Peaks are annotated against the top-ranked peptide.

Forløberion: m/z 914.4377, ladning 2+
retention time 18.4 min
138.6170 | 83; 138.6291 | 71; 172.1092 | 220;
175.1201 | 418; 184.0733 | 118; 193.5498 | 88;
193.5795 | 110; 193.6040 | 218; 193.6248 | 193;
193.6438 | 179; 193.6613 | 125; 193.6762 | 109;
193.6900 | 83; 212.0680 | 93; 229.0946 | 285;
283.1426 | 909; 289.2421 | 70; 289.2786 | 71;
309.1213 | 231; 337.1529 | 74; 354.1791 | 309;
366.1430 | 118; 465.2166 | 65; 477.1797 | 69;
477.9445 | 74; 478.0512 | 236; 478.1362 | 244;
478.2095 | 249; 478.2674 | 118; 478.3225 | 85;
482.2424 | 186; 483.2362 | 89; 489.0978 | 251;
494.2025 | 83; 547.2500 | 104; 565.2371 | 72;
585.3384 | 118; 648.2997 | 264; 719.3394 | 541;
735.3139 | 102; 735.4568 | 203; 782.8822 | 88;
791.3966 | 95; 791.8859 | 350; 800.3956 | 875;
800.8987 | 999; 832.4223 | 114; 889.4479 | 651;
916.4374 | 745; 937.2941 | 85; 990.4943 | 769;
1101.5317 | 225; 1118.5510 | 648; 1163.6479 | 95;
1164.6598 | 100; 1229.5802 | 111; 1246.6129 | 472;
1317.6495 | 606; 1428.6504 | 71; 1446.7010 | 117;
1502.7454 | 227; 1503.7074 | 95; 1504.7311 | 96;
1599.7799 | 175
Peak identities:
175.1201  y1 +R
547.2500  y4 +NT[Formyl]E
648.2997  y5 +T
719.3394  y6 +A
832.4223  y7 +L
889.4479  y8 +G
990.4943  y9 +T
1118.5510  y10 +Q
1246.6129  y11 +Q
1317.6495  y12 +A
1599.7799  y15 +PGQ
800.3956  y15^2+
229.0946  b2 +NN
1101.5317  y10-NH3
1229.5802  y11-NH3
791.3966  y15-H2O^2+
791.8859  y15-NH3^2+
212.0680  b2-NH3
309.1213  b3-NH3
366.1430  b4-NH3
494.2025  b5-NH3
565.2371  b6-NH3
283.1426  int. PGQ
354.1791  int. PGQA
482.2424  int. PGQAQ
800.8987  y15^2+ M+1
Leading candidate: NNPGQAQQTGLATNT[Formyl]ER - 80%; alternatively NNPGQAQQTGLAT[Formyl]NTER - 5%; alternatively none of these - 15%
Same sequence; the site is what is uncertain.
Source protein: Protein SLX4IP (SLX4IP, Q5VYV7)
Taxon: Homo sapiens

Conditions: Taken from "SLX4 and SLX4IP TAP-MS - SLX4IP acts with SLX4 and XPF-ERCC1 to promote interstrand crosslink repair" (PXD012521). The sample analysed here came from Homo sapiens. Sample conditions: strain: HEK293T; material: cells; genotype: stable expression of C-terminal SFB-tagged SLX4IP; treatment: untreated; extract: tandem affinity purification (streptavidin and S-protein beads). For digestion, trypsin was used. Fragment spectra were generated by HCD and measured on Q Exactive.